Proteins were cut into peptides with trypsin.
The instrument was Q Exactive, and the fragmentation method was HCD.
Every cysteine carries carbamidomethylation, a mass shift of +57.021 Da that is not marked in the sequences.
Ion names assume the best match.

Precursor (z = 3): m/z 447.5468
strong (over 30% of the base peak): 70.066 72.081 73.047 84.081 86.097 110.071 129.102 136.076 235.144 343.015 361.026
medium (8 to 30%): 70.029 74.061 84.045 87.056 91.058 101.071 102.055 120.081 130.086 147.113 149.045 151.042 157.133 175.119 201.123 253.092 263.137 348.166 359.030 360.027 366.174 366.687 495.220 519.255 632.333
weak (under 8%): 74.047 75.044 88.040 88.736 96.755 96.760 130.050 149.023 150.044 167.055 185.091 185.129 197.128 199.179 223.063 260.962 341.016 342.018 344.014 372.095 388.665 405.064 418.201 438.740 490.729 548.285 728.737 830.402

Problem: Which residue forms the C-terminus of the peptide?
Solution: K, that is, lysine.

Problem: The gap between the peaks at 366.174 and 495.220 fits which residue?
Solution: The match is glutamate (E): gap 129.046, residue mass 129.043.

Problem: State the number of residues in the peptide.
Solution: 11 residues long.

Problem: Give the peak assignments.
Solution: P immonium at 70.066; y1++ at 74.061; E-H2O immonium at 84.045; K-NH3 immonium at 84.081; L/I immonium at 86.097; N immonium at 87.056; D immonium at 88.040; Q immonium at 101.071; E immonium at 102.055; H immonium at 110.071; y1-H2O at 129.102; y1-NH3 at 130.086; y1 at 147.113; b2 at 253.092; b3-H2O at 348.166; b3 at 366.174; y6++ at 366.687; b7-NH3++ at 388.665; b4 at 495.220; y4 at 548.285

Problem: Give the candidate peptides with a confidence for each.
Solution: HDIENPSCQIK 98%

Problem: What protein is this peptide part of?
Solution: Pyridoxal kinase (TRIADDRAFT_25994, B3RX60, Trichoplax adhaerens), residues 286 to 296.